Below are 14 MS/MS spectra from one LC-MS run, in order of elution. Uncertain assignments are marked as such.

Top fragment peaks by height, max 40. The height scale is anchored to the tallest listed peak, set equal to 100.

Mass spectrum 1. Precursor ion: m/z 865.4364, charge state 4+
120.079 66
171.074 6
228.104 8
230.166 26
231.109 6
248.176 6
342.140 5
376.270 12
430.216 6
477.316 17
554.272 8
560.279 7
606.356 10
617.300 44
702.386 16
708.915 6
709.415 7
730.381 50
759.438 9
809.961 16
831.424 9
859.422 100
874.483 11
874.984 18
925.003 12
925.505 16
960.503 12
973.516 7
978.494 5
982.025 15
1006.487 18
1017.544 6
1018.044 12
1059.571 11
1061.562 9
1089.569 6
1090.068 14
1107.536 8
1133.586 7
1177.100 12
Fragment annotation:
ion	m/z
y1 +K(tmt)	376.270
y2 +T	477.316
y3 +E	606.356
y7	960.503
y8 +V	1059.571
y9 2+ +K(tmt)	708.915
y10 2+ +T	759.438
y11 2+ +T	809.961
y12 2+ +E	874.483
y13 2+ +T	925.003
y14 2+ +N	982.025
y15 2+ +A	1017.544
y17 2+ +GS	1089.569
b3 +(tmt)-SEN	560.279
b4 +G	617.300
b5 +L	730.381
b6 +E	859.422
b7 +F	1006.487
b8 +T	1107.536
y14-NH3 2+	973.516
a5	702.386
a6	831.424
a7	978.494
Imm-F	120.079
cleaved tag	230.166
y9 2+ M+1	709.415
y12 2+ M+1	874.984
y13 2+ M+1	925.505
y15 2+ M+1	1018.044
y17 2+ M+1	1090.068
Proposed peptides:
1. (tmt)-SENGLEFTSSGSANTETTK(tmt)VN(-nh3)GSLETK(tmt)	more likely than not, 70%
2. another sequence or form	less likely, 30%

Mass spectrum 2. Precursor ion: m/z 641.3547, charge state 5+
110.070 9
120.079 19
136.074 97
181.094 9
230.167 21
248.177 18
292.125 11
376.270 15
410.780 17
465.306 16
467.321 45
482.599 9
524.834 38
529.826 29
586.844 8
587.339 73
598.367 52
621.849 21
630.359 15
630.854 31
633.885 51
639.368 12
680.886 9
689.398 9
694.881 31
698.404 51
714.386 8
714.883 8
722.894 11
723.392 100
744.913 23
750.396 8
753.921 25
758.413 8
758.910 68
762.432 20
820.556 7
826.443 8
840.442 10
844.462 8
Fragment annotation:
ion	m/z
y1 +K(tmt)	376.270
y3 +SK(tmt)	820.556
y3 2+	410.780
y4 2+ +I	467.321
y5 2+ +D	524.834
y6 2+ +F	598.367
y7 2+ +A	633.885
y8 2+ +E	698.404
y9 2+ +Q	762.432
b4 2+	465.306
b5 2+ +E	529.826
b6 2+ +N(deam)	587.339
b7 2+ +S	630.854
b8 2+ +Q	694.881
b9 2+ +G	723.392
b10 2+ +A	758.910
b11 2+ +Y	840.442
y8-H2O 2+	689.398
y9-NH3 2+	753.921
b7-H2O 2+	621.849
b9-H2O 2+	714.386
b9-NH3 2+	714.883
b10-NH3 2+	750.396
internal YQ	292.125
Imm-F	120.079
Imm-Y	136.074
cleaved tag	230.167
Proposed peptides:
1. (tmt)-K(tmt)QTIEN(deam)SQGAYQEAFDISK(tmt)K(tmt)	highly likely, 95%

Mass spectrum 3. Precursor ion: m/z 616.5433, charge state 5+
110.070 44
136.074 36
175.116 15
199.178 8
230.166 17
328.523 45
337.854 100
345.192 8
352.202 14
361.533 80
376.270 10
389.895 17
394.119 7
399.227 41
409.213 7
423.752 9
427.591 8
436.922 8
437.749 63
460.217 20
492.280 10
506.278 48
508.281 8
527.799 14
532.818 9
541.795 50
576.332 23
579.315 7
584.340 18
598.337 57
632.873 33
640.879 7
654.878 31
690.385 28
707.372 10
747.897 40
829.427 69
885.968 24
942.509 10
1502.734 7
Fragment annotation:
ion	m/z
y1 +R	175.116
y3 +AY	409.213
y4 +V	508.281
y5 +A	579.315
y6 +Q	707.372
y7 2+ +K(tmt)	532.818
y8 2+ +S	576.332
y9 2+ +L	632.873
y10 2+ +D	690.385
y11 2+ +D	747.897
y12 2+ +Y	829.427
y13 2+ +I	885.968
y14 2+ +I	942.509
b1 +(tmt)-D	345.192
b2 +N(deam)	460.217
b4 2+ +GK(tmt)	437.749
b5 2+ +H	506.278
b5 3+	337.854
b6 2+ +A	541.795
b6 3+	361.533
b7 2+ +L	598.337
b7 3+	399.227
b8 2+ +I	654.878
b8 3+	436.922
internal YDD	394.119
Imm-H	110.070
Imm-Y	136.074
cleaved tag	230.166
Proposed peptides:
1. (tmt)-DN(deam)GK(tmt)HALIIYDDLSK(tmt)QAVAYR	almost certain, 99%

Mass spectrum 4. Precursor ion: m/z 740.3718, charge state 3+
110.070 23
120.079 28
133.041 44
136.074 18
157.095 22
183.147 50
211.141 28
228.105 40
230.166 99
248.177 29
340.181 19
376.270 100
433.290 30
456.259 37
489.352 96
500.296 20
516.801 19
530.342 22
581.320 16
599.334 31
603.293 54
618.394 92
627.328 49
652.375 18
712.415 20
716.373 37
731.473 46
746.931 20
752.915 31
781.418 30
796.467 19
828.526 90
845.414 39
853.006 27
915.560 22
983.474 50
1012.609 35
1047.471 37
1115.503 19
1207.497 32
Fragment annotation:
ion	m/z
y1 +K(tmt)	376.270
y2 +L	489.352
y3 +E	618.394
y4 +L	731.473
y5 +P	828.526
y6 +S	915.560
y7 +P	1012.609
b2 +(tmt)-PE	456.259
b3 +M(ox)	603.293
b4 +L	716.373
b5 +E	845.414
b7 +SD	1047.471
b8 +C(cam)	1207.497
b4-CH4SO	652.375
b5-CH4SO	781.418
b7-CH4SO	983.474
internal PL-CO	183.147
internal PL	211.141
internal PLE	340.181
Imm-C(cam)	133.041
cleaved tag	230.166
Proposed peptides:
1. (tmt)-PEM(ox)LESDC(cam)PSPLELK(tmt)	almost certain, 99%

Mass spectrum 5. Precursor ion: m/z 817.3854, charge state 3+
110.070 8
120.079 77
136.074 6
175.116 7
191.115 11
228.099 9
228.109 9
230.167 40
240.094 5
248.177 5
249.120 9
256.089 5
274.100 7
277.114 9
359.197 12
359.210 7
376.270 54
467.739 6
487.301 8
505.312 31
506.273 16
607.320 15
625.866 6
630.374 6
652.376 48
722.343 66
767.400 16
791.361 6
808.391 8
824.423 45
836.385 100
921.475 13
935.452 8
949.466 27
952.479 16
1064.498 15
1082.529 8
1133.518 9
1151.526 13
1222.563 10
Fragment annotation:
ion	m/z
y1 +K(tmt)	376.270
y2 +E	505.312
y3 +F	652.376
y4 +D	767.400
y5 +G	824.423
y6 +Q	952.479
b1 +(tmt)-E	359.210
b2 +F	506.273
b3 +T	607.320
b4 +D	722.343
b5 +N	836.385
b6 +I	949.466
b7 +N(deam)	1064.498
b8 +S	1151.526
b9 +A	1222.563
y2-H2O	487.301
y6-NH3	935.452
y6-H2O 2+	467.739
b8-H2O	1133.518
a5	808.391
a6	921.475
internal FT	249.120
internal N(deam)SA-H2O	256.089
internal N(deam)SA	274.100
internal FE	277.114
Imm-F	120.079
cleaved tag	230.167
Proposed peptides:
1. (tmt)-EFTDNIN(deam)SAFEQGDFEK(tmt)	almost certain, 99%

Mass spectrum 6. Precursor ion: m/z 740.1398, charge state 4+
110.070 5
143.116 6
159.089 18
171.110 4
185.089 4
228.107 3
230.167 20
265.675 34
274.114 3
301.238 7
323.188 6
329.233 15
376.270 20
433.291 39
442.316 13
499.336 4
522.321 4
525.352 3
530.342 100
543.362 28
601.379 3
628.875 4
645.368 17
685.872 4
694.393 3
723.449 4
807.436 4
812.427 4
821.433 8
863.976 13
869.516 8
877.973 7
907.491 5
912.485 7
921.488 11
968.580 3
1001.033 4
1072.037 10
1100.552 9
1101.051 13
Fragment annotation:
ion	m/z
y1 +K(tmt)	376.270
y2 +G	433.291
y3 +P	530.342
y3 2+	265.675
y4 +D	645.368
y4 2+	323.188
b1 +(tmt)-V	329.233
b2 +L	442.316
b3 +T	543.362
b6 +PTQ	869.516
b7 +V	968.580
b10 2+ +MN(deam)R	685.872
b13 2+ +PSS	821.433
b14 2+ +I	877.973
b15 2+ +S	921.488
b17 2+ +WD	1072.037
b18 2+ +G	1100.552
y7-H2O	912.485
b3-H2O	525.352
b5-H2O	723.449
b13-H2O 2+	812.427
a1	301.238
internal GL-CO	143.116
internal GL	171.110
internal PS	185.089
internal SW	274.114
Imm-W	159.089
cleaved tag	230.167
b18 2+ M+1	1101.051
Proposed peptides:
1. (tmt)-VLTPTQVMN(deam)RPSSISWDGLDPGK(tmt)	highly likely, 95%

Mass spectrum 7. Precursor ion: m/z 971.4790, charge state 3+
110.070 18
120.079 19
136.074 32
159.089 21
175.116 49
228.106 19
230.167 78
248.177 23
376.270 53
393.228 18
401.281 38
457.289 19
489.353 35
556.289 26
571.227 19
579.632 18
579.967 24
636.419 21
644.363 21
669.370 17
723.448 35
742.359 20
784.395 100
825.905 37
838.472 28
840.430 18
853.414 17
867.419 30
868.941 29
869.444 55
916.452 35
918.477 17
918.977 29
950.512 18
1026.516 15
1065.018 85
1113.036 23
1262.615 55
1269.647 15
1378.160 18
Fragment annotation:
ion	m/z
y1 +R	175.116
y3 +IL	401.281
y5 +QD	644.363
y10	1262.615
y16 2+	916.452
y19 2+ +S(-h2o)LD	1065.018
b1 +(tmt)-Y	393.228
b2 +Y	556.289
b3 +L	669.370
b4 +D	784.395
b5 +S(-h2o)	853.414
b13 2+	825.905
internal PTEQD	571.227
Imm-Y	136.074
cleaved tag	230.167
Proposed peptides:
1. (tmt)-YYLDS(-h2o)LDRIGAGDYQPTEQDILR	less likely, 30%
2. (tmt)-YYLDSLD(-h2o)RIGAGDYQPTEQDILR	less likely, 10%
3. another sequence or form	about even, 60%

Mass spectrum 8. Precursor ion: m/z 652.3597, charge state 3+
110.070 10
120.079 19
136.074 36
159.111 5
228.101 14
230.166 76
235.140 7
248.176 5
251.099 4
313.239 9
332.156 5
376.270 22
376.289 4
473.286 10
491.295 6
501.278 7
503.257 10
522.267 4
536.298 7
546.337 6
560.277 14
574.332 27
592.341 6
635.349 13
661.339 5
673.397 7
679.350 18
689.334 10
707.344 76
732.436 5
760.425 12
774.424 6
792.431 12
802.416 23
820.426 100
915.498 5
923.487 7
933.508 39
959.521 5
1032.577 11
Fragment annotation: none
Proposed peptides: none found

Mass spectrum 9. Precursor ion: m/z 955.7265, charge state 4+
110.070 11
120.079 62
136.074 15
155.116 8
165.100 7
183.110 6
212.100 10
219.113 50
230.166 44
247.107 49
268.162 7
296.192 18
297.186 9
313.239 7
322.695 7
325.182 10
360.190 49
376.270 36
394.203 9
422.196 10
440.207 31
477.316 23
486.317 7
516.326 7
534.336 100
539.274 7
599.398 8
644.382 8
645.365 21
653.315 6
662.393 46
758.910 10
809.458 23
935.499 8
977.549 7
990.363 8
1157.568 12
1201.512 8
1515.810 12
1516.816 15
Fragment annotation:
ion	m/z
y1 +K(tmt)	376.270
y2 +T	477.316
y3 +G	534.336
y4 +Q	662.393
y5 +F	809.458
b2 +M(ox)V	247.107
b3 +I	360.190
y3-H2O	516.326
y4-H2O	644.382
y4-NH3	645.365
y4-H2O 2+	322.695
b2-CH4SO	183.110
b3-CH4SO	296.192
a2	219.113
internal PGG	212.100
internal IPG	268.162
internal IPGG	325.182
internal PGGID	440.207
internal QK(tmt)	486.317
internal PGGIDV	539.274
internal LQK(tmt)	599.398
Imm-F	120.079
Imm-Y	136.074
cleaved tag	230.166
Proposed peptides:
1. M(ox)VIPGGIDVNTYLQK(tmt)PSQGMTSADDFFQGTK(tmt)	about even, 60%
2. another sequence or form	about even, 40%

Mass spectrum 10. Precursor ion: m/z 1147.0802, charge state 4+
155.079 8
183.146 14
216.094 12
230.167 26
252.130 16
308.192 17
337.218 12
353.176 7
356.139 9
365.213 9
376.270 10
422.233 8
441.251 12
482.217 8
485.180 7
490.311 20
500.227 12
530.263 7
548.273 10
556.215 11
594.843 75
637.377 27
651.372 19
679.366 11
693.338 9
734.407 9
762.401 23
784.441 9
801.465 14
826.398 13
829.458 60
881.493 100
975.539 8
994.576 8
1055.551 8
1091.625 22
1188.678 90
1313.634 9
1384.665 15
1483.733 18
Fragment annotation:
ion	m/z
y1 +K(tmt)	376.270
y2 +N	490.311
y3 +F	637.377
y4 +F	784.441
y5 +P	881.493
y5 2+	441.251
y6 +L	994.576
y7 +P	1091.625
y8 +P	1188.678
y8 2+	594.843
b2 +SQ	216.094
b5 +QQK(tmt)	829.458
b7 +PE	1055.551
b9 +EE	1313.634
b10 +A	1384.665
b11 +V	1483.733
a5	801.465
internal PG	155.079
internal PGP	252.130
internal PPL	308.192
internal PEE	356.139
internal IPGP	365.213
internal PGPLG	422.233
internal PEEE	485.180
internal PTATE	500.227
internal PEEEA	556.215
cleaved tag	230.167
Proposed peptides:
1. SQQQK(tmt)PEEEAVSSSQSPTATEIPGPLGSGLM(ox)PPLPFFNK(tmt)	about even, 60%
2. SQQQK(tmt)PEEEAVSSSQSPTATEIP(ox)GPLGSGLMPPLPFFNK(tmt)	less likely, 25%
3. another sequence or form	less likely, 15%

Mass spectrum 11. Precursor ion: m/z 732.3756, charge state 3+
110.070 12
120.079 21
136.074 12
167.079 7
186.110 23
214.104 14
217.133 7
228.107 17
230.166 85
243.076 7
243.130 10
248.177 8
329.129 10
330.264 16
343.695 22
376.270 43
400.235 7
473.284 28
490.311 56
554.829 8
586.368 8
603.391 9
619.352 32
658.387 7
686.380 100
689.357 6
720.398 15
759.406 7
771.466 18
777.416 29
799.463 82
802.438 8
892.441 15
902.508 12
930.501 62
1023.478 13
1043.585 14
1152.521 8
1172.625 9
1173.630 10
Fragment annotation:
ion	m/z
y1 +K(tmt)	376.270
y2 +N	490.311
y3 +E	619.352
y4 +T	720.398
y5 +G	777.416
y6 +D	892.441
y7 +M	1023.478
y8 +E	1152.521
b3 +(tmt)-IDK(succ)	686.380
b3 2+	343.695
b4 +L	799.463
b4 2+	400.235
b5 +M	930.501
b6 +I	1043.585
b7 +E	1172.625
y2-NH3	473.284
y5-H2O	759.406
a3	658.387
a4	771.466
a5	902.508
internal IE	243.130
cleaved tag	230.166
b7 M+1	1173.630
Proposed peptides:
1. (tmt)-IDK(succ)LMIEMDGTENK(tmt)	highly likely, 90%

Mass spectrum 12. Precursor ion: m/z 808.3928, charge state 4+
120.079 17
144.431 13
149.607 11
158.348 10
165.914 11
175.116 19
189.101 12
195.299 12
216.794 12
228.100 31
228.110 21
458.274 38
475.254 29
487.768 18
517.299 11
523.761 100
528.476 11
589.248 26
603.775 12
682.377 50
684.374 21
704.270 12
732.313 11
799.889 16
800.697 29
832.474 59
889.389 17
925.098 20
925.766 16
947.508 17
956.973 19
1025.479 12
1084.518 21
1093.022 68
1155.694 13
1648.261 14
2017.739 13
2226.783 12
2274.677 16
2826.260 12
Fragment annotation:
ion	m/z
y1 +R	175.116
y5	517.299
y8 +TTL	832.474
y9 +D	947.508
y12 2+ +RFI	682.377
y19 2+	1093.022
y24 3+	925.098
b2 +(tmt)-LD	458.274
b7 2+	523.761
b8 2+ +C(cam)	603.775
y19-NH3 2+	1084.518
b4-NH3	684.374
Imm-F	120.079
Proposed peptides:
1. (tmt)-LDSRTEN(deam)C(cam)LSSC(cam)VDRFIDTTLAITGR	highly likely, 90%

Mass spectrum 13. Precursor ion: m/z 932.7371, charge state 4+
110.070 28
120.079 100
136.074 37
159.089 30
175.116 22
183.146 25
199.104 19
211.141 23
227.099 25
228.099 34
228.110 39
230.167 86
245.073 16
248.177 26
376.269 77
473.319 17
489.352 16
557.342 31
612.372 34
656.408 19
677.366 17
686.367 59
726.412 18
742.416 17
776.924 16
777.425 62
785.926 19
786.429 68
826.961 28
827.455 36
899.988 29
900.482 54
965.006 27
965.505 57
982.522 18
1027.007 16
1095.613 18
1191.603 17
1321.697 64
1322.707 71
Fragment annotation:
ion	m/z
y1 +R	175.116
y5	612.372
y6 +N	726.412
y8 +QQ	982.522
y9 +L	1095.613
y11 +PE	1321.697
b9 2+	686.367
b11 2+ +LS	786.429
b13 2+ +VE	900.482
b14 2+ +E	965.006
y8-NH3	965.505
b9-H2O 2+	677.366
b11-H2O 2+	777.425
b12-H2O 2+	826.961
b12-NH3 2+	827.455
internal LP-CO	183.146
internal PE-CO	199.104
internal LP	211.141
internal PE	227.099
Imm-F	120.079
cleaved tag	230.167
y11 M+1	1322.707
Proposed peptides:
1. (tmt)-K(tmt)LDLDN(-nh3)SGSLSVEEFMSLPELQQNPLVQR	less likely, 35%
2. another sequence or form	more likely than not, 65%

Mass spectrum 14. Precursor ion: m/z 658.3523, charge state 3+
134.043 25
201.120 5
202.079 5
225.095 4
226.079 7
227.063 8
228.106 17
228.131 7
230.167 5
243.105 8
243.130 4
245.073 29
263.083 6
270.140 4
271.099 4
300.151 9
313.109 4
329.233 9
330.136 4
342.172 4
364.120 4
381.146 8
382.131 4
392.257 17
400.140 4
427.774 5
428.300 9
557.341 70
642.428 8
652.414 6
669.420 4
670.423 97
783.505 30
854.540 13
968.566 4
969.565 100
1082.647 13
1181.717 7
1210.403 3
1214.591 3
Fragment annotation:
ion	m/z
y1 +D	134.043
y2 +E	263.083
b1 +(tmt)-V	329.233
b2 +V	428.300
b3 +E	557.341
b4 +L	670.423
b5 +L	783.505
b6 +A	854.540
b7 +D	969.565
b8 +I	1082.647
b9 +V	1181.717
y2-H2O	245.073
b4-H2O	652.414
a4	642.428
internal SL	201.120
internal NS	202.079
internal VQ	228.131
internal QN	243.105
internal EL	243.130
internal LAD	300.151
internal QNS	330.136
internal VQN	342.172
cleaved tag	230.167
Proposed peptides:
1. (tmt)-VVELLADIVQNSSLED	almost certain, 99%

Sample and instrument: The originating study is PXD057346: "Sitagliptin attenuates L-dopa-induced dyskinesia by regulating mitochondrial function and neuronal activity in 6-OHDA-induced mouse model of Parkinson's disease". Species sampled: Mus musculus. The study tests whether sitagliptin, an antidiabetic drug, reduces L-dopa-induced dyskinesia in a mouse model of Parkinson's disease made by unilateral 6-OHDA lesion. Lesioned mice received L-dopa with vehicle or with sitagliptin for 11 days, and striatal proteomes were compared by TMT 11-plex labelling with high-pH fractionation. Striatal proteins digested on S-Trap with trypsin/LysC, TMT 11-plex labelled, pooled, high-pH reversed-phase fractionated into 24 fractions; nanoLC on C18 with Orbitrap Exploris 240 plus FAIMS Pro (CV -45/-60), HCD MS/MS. Experimental condition: run type: fraction series; material: striatum; mixed conditions: vehicle + L-dopa and sitagliptin + L-dopa; fraction: fraction 09. Digestion was done with trypsin. Acquisition details: instrument Orbitrap Exploris 240, fragmentation HCD.